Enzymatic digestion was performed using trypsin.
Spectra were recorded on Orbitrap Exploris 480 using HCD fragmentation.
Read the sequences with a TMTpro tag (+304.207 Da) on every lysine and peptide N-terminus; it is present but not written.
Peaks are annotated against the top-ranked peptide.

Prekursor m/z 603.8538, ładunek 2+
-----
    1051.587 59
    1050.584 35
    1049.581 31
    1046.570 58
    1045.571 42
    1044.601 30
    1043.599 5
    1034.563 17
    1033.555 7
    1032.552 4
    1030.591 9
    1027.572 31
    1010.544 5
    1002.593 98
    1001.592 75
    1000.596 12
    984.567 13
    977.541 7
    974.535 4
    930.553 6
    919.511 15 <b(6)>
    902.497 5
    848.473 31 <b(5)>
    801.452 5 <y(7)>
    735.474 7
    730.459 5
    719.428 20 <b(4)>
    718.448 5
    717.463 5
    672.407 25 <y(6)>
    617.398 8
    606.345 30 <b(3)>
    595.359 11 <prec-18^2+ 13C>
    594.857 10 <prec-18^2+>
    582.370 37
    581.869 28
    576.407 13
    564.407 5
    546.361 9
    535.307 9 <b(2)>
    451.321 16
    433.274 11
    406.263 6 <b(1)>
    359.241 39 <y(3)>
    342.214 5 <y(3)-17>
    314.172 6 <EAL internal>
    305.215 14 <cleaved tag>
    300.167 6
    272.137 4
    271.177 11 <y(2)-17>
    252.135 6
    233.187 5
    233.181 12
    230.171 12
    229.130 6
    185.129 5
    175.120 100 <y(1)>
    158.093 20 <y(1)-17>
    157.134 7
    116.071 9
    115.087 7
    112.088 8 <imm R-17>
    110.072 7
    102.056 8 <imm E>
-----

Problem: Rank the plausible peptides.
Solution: TEALEALR, 0.90

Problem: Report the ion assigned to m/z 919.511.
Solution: Peak m/z 919.511 -> b(6): the first 6 residues (TEALEA), charge 1+.

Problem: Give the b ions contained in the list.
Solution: b1, b2, b3, b4, b5 and b6.

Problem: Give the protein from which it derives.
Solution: Golgin subfamily A member 5 (Golga5, Q9QYE6), residues 317 to 324.

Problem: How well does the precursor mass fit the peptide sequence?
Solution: Compared with the calculated m/z (603.8543), the error amounts to -0.8 ppm.